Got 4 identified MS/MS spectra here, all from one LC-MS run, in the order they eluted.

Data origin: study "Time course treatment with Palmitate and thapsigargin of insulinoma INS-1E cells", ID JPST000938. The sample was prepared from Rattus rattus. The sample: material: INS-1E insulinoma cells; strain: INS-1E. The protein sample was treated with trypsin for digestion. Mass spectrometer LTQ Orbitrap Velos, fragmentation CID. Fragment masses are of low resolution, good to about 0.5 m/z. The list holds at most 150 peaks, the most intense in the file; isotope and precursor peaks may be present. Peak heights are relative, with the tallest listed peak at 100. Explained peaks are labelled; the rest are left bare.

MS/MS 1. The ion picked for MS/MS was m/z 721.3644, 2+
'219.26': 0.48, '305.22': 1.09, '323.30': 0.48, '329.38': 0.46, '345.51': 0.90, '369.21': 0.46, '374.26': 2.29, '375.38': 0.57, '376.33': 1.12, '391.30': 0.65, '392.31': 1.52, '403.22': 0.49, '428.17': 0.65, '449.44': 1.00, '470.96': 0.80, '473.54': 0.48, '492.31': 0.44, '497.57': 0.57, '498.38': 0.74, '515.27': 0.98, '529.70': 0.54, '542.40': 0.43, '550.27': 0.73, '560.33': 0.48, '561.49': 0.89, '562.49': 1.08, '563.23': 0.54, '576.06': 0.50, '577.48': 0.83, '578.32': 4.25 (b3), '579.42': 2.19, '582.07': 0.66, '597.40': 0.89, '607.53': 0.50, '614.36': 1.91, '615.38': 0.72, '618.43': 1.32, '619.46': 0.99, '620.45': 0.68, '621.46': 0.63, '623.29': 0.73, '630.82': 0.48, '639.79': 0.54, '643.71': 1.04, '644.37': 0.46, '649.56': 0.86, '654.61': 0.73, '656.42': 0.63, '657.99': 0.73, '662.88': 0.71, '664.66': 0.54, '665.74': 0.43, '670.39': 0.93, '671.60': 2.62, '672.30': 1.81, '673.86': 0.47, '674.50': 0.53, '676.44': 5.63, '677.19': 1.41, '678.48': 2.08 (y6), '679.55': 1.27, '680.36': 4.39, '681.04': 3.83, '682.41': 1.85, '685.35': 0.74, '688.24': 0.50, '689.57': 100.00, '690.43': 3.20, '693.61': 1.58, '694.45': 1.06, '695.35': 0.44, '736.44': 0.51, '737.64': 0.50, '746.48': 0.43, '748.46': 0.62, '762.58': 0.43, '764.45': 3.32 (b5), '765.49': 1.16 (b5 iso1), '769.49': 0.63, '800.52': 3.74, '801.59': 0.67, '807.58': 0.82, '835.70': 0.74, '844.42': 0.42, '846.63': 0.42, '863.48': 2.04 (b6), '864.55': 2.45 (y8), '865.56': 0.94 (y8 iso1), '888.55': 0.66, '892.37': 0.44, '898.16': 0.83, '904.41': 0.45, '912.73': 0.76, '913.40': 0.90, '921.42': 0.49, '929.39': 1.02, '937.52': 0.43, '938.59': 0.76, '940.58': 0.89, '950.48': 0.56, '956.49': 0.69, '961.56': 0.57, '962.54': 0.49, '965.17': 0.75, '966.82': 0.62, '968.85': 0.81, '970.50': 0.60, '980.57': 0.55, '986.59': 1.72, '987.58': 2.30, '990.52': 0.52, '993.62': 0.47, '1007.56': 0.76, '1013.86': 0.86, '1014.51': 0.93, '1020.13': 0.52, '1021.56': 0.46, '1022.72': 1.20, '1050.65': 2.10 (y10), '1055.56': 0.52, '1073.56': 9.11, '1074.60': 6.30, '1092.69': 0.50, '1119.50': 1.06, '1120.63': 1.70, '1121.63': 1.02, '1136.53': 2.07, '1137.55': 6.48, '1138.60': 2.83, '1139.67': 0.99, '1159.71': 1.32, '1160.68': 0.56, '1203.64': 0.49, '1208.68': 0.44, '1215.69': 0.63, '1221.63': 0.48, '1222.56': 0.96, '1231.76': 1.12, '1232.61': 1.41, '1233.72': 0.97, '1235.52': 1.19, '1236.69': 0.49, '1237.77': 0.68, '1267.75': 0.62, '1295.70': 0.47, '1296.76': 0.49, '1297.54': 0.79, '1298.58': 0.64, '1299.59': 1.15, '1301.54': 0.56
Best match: (+304.21)-SGEGEVSGLM(+15.99)R (0.90)
Modifications: an iTRAQ 8-plex tag on the N-terminus and oxidation on M10
Monoisotopic mass: 1440.7185 Da
Mass error: -3.0 ppm
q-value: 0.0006
Precursor neutral mass: 1440.714 Da
Stretches of unproven order: G2-E3, G4-E5, S7-R11

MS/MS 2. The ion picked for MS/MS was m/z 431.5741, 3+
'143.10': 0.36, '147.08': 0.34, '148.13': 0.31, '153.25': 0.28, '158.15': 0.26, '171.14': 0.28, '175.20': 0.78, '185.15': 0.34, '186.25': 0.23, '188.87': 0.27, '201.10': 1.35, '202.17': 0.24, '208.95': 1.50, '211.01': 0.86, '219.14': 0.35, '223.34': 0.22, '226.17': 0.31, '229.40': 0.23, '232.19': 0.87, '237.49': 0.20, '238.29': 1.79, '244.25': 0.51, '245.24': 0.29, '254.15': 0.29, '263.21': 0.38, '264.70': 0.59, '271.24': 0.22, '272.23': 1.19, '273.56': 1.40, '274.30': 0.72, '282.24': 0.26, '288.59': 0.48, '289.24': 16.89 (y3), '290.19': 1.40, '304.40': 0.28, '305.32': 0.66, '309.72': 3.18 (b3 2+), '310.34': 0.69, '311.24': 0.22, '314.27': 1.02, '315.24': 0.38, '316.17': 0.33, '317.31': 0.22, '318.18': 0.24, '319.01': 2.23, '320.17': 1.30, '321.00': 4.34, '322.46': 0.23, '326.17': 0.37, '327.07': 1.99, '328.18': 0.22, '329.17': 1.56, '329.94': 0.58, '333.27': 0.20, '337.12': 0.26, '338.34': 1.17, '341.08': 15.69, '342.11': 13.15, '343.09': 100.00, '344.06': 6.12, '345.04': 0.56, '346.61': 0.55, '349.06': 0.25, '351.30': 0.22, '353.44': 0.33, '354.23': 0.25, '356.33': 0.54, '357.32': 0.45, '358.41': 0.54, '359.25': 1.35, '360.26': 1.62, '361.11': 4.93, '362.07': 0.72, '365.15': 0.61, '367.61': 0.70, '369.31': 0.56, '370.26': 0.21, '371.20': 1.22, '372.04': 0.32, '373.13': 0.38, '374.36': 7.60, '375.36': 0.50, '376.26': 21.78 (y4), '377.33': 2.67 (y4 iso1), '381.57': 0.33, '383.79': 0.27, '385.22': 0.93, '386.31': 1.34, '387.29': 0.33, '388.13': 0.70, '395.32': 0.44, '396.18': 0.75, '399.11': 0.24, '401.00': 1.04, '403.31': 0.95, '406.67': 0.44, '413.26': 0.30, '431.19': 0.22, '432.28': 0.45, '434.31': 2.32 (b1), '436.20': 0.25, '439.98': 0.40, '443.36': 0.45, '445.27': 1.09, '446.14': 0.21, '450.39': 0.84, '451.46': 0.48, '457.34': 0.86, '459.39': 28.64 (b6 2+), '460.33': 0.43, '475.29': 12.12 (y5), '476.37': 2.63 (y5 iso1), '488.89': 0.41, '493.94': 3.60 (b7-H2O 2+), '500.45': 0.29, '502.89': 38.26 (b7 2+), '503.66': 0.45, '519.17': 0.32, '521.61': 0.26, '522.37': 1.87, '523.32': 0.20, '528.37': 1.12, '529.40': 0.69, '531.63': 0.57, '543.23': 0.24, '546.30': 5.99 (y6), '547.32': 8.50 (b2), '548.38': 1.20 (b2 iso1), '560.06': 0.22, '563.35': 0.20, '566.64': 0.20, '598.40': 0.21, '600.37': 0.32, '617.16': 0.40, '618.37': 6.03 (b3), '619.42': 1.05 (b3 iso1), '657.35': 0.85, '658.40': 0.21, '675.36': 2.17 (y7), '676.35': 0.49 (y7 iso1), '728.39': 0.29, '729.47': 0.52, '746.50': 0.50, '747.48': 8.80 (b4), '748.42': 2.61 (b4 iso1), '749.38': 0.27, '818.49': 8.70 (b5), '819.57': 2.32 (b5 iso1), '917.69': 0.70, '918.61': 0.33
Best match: (+304.21)-ELAEAVSGGR (0.99)
Modifications: an iTRAQ 8-plex tag on the N-terminus
Monoisotopic mass: 1291.7039 Da
Mass error: -2.6 ppm
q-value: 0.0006
Protein: SUMO-activating enzyme subunit 2 (Uba2, B1WC32)
Precursor neutral mass: 1291.700 Da
Stretches of unproven order: G8-R10

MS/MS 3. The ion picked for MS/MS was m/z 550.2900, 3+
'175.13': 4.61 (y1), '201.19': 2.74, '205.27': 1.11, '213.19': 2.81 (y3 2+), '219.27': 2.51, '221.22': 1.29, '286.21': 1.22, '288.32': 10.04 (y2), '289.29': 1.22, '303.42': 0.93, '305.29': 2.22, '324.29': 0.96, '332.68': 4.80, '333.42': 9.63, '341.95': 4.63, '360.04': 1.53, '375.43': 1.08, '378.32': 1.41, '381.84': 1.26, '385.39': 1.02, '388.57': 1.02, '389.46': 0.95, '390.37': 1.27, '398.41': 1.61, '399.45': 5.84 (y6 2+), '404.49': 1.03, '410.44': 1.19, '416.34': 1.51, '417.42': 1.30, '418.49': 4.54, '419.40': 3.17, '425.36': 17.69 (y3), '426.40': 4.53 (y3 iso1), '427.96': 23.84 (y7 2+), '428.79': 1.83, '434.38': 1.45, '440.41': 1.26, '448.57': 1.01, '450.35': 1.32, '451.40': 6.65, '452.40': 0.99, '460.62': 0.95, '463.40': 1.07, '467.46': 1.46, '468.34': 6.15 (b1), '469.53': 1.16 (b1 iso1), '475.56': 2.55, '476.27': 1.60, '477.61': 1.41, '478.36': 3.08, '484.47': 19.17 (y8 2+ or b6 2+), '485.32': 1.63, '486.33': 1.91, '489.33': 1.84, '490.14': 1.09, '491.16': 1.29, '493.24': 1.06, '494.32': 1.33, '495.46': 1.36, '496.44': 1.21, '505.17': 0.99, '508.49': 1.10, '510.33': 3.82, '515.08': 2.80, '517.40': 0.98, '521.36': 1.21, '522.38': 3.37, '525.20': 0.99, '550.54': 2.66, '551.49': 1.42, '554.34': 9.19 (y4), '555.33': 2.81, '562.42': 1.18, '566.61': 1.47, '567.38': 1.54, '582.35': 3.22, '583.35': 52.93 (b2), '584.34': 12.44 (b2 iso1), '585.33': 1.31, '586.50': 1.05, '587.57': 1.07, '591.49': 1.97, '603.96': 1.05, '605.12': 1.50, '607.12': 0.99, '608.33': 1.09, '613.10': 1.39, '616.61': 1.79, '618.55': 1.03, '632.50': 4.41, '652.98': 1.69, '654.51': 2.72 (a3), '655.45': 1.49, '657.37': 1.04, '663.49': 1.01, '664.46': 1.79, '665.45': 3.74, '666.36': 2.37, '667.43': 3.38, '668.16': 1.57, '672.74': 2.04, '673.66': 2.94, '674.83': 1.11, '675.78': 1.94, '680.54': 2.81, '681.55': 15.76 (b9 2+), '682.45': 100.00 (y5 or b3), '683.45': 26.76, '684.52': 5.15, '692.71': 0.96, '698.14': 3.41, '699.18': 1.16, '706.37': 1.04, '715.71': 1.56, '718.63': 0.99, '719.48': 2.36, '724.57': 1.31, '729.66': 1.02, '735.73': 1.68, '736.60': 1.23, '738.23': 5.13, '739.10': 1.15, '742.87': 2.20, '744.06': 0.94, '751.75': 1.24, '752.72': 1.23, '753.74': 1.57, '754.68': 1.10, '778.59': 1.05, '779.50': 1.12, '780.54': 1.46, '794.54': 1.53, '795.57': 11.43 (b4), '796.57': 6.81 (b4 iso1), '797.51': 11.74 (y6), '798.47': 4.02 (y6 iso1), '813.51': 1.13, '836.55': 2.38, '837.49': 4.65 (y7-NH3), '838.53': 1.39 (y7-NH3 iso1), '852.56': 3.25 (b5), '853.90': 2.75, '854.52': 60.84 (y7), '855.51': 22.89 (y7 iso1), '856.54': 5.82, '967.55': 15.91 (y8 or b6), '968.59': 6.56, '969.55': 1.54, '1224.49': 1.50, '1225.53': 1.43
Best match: (+304.21)-YDVIGDQEHLR (0.99)
Modifications: an iTRAQ 8-plex tag on the N-terminus
Monoisotopic mass: 1647.8523 Da
Mass error: -2.5 ppm
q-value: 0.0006
Protein: Rap1 GTPase-activating protein (Rap1gap, A0A8I5ZN32)
Precursor neutral mass: 1647.848 Da
Stretches of unproven order: V3-I4, D6-Q7

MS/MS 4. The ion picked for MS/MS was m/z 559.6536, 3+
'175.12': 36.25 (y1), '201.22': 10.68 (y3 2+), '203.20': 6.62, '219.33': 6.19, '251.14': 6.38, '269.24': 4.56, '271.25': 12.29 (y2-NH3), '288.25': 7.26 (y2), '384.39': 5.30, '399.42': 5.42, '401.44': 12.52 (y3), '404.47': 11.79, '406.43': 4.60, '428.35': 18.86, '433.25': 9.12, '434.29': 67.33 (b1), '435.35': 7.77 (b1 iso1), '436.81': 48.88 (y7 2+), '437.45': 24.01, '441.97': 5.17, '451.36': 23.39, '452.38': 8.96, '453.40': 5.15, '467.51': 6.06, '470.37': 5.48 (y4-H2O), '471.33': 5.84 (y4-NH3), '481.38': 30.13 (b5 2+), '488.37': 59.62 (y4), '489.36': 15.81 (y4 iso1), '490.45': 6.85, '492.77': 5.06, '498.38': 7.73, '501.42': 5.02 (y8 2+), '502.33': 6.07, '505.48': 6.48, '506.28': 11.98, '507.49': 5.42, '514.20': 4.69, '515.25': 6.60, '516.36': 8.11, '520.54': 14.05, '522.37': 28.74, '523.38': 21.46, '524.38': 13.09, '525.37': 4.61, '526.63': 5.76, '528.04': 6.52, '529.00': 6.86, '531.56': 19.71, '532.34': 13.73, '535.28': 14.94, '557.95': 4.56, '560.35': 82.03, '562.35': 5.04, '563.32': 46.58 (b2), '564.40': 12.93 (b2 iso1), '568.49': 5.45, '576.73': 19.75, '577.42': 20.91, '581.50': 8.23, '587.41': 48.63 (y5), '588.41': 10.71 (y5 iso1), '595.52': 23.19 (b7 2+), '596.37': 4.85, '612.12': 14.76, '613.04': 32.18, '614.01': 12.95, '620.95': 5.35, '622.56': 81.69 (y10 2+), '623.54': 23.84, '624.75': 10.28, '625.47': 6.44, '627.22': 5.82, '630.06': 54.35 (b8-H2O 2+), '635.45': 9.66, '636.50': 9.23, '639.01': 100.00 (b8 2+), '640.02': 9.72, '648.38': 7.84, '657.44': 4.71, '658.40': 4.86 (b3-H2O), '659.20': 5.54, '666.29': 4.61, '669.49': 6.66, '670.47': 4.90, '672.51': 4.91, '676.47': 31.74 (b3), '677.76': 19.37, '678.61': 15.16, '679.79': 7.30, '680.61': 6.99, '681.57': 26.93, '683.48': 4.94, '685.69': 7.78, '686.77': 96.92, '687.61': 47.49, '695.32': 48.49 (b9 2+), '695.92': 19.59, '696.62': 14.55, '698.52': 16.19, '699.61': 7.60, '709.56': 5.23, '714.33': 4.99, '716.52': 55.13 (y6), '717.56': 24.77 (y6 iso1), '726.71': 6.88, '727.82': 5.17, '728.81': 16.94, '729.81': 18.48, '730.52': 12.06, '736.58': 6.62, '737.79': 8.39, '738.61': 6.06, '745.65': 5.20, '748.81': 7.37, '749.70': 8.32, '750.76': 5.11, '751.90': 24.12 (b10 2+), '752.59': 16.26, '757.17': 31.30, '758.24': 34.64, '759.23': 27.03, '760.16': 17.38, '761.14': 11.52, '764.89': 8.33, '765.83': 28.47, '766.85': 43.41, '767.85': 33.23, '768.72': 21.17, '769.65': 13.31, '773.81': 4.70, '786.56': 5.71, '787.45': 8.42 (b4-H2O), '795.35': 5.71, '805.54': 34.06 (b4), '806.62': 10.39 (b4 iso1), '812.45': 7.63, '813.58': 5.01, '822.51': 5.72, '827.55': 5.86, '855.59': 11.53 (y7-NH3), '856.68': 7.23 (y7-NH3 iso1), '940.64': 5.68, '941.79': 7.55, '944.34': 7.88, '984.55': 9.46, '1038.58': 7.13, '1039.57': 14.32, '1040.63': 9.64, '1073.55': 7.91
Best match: (+304.21)-EEIEREVSILR (0.99)
Modifications: an iTRAQ 8-plex tag on the N-terminus
Monoisotopic mass: 1675.9412 Da
Mass error: -1.3 ppm
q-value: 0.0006
Precursor neutral mass: 1675.939 Da
Stretches of unproven order: none